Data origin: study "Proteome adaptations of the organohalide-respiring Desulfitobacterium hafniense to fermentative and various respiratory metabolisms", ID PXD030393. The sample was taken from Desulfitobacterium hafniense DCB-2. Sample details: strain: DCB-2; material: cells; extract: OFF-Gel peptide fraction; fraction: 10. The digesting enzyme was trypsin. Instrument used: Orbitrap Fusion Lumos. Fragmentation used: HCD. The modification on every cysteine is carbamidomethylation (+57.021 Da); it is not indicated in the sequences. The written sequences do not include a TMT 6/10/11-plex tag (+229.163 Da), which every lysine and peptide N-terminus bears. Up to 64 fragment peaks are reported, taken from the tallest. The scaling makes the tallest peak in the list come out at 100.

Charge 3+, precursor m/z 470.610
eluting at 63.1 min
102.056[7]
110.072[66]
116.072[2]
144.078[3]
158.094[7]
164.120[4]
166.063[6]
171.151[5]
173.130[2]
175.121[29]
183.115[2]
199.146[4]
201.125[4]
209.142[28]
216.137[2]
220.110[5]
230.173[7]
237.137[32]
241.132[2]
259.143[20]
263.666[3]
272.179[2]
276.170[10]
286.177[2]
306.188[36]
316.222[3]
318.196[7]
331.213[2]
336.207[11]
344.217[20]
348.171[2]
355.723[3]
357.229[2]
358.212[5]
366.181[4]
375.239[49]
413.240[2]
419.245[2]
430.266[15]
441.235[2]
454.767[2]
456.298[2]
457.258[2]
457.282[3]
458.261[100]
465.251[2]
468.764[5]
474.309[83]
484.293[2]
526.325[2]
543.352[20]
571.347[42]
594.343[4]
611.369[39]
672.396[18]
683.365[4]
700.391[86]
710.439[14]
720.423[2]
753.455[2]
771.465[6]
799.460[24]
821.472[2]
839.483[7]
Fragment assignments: y1+ at 175.121 | y2+ at 276.170 | y3+ at 375.239 | y4+ at 474.309 | y5+ at 611.369 | y5++ at 306.188 | y6+ at 710.439 | y6++ at 355.723 | y7+ at 839.483 | y8+++ at 318.196 | b1+ at 344.217 | b2+ at 458.261 | b3+ at 571.347 | b4+ at 700.391 | b5+ at 799.460 | b6++ at 468.764 | y1-NH3+ at 158.094 | y2-NH3+ at 259.143 | y3-H2O+ at 357.229 | y3-NH3+ at 358.212 | y4-H2O+ at 456.298 | y4-NH3+ at 457.282 | y5-NH3+ at 594.343 | y7-H2O+ at 821.472 | b2-NH3+ at 441.235 | b4-NH3+ at 683.365 | a1+ at 316.222 | a2+ at 430.266 | a3+ at 543.352 | a4+ at 672.396 | a5+ at 771.465 | int VV-CO at 171.151 | int VT-CO at 173.130 | int VT-H2O at 183.115 | int VV at 199.146 | int VT at 201.125 | int VH-CO at 209.142 | int VH at 237.137 | int VHV at 336.207 | int EVH-H2O at 348.171 | int EVH at 366.181 | int EVHV at 465.251 | imm E at 102.056 | imm H at 110.072 | tag ion at 230.173
Leading candidate: NNLEVHVVTR (firm, 99%)
PTMs: only the fixed ones
Molecular formula: C58[13C]4H105N18[15N]O18
Bonds covered: 9 of 9
Protein match: NAD-dependent epimerase/dehydratase (Dhaf_4183, B8FTU9)
Protein's organism: Desulfitobacterium hafniense
Precursor neutral mass: 1408.808 Da
Order taken from the database: none